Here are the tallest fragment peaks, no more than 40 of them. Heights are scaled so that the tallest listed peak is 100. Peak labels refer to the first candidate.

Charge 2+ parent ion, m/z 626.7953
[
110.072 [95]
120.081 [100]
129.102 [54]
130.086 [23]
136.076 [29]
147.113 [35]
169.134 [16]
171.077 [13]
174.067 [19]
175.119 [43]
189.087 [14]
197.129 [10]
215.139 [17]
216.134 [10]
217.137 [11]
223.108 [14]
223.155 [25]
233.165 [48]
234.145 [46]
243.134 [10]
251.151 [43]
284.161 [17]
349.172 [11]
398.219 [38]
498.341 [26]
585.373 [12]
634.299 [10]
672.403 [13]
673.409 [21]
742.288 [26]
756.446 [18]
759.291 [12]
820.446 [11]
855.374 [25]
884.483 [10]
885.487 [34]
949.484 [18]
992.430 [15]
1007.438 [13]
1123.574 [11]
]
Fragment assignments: 147.11 [y1]; 234.15 [y2]; 349.17 [y3]; 742.29 [y6]; 855.37 [y7]; 992.43 [y8]; 398.22 [b3]; 129.10 [y1-18]; 130.09 [y1-17]; 216.13 [y2-18]; 233.17 [a2]; 223.16 [internal-LH-28]; 251.15 [internal-LH]; 110.07 [imm H]; 120.08 [imm F]; 136.08 [imm Y]
Peptide: FLHLYDDDSK
ID confidence: high
Modifications: none | Calculated mass: 1251.5772 Da | Bonds covered: 6 of 9 | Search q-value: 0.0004 | Observed mass: 1251.576 Da | Termini: one end was not made by the enzyme | Residues whose order the peaks leave open: F1-L2, Y5-D7

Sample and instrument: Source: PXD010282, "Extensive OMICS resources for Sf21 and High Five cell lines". Organisms in this study: Spodoptera frugiperda and Trichoplusia ni. Conditions of this sample: strain: Sf21; material: cells; extract: tryptic peptides, high pH reversed-phase prefractionated; method: MaxQuant Andromeda peak list, HCD FTMS. Protease: trypsin. The peak lists were processed by MaxQuant, which moves fragments of known charge to their 1+ m/z.